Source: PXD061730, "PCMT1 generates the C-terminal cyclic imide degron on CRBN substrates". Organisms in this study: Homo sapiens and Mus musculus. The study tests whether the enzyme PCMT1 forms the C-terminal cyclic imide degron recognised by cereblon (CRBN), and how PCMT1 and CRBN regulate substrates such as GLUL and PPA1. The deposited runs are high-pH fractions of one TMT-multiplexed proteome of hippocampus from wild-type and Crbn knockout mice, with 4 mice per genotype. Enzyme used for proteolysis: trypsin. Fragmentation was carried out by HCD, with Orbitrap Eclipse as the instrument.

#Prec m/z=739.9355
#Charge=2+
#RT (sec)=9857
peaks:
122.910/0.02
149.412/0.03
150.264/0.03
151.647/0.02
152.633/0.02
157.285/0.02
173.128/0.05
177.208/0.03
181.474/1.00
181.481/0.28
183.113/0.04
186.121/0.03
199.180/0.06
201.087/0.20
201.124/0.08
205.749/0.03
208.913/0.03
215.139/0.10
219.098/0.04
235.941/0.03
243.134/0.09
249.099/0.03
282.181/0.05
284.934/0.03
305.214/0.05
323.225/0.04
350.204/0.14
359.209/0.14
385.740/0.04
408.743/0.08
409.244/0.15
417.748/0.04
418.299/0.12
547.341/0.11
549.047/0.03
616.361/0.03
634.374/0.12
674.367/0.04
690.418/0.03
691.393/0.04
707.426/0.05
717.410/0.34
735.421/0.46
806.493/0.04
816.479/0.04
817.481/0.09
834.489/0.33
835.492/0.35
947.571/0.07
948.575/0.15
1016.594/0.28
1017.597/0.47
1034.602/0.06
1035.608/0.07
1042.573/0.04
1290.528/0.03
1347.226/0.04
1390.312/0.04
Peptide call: [TMTpro]-LESTVLSILEA
Reliability: high
Precursor mass error: +0.0 ppm
Backbone bonds with an ion: 8 of 10
Observed mass: 1477.856 Da
Termini: one end was not made by the enzyme
Fragment annotation:
y2: 219.098
b1: 418.299
b2: 547.341
b3: 634.374
b4: 735.421
b5: 834.489
b6: 947.571
b7: 1034.602
y2-18: 201.087
b3-18: 616.361
b4-18: 717.410
b5-18: 816.479
b7-18: 1016.594
a4: 707.426
a5: 806.493
whole tag: 305.214
b5 isotope: 835.492
b7 isotope: 1035.608